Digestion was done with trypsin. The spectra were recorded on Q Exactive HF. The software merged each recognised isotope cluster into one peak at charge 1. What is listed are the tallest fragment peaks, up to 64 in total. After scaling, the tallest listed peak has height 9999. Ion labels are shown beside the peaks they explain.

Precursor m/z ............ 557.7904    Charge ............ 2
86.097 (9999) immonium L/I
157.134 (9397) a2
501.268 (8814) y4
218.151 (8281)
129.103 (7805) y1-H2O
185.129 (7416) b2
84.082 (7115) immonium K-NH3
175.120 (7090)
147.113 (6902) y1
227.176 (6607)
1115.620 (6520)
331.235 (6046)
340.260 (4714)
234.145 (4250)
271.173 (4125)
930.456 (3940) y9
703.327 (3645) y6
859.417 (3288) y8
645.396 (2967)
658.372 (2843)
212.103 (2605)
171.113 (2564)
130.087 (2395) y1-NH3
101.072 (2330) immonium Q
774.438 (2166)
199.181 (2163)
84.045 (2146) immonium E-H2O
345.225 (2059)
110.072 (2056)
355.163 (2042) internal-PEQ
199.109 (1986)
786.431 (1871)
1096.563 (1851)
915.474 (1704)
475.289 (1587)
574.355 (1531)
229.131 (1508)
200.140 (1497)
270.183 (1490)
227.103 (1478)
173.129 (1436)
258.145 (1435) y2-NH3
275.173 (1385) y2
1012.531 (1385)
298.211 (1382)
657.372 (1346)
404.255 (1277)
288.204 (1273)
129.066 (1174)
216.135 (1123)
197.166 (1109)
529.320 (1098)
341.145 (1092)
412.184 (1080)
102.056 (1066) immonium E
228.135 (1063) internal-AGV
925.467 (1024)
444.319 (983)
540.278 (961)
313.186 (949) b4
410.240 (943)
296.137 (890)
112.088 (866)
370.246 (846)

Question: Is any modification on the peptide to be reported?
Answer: No, there is none to report.

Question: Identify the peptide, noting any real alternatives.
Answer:
#1 ALAGVSDPEQK, 0.99

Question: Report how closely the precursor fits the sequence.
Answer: We calculate m/z 557.7906, so the error is -0.3 ppm.

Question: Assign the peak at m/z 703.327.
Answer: The peak at m/z 703.327 is assigned to y6, which represents the last 6 residues (SDPEQK), charge 1+.

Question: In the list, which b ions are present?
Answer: b2 and b4.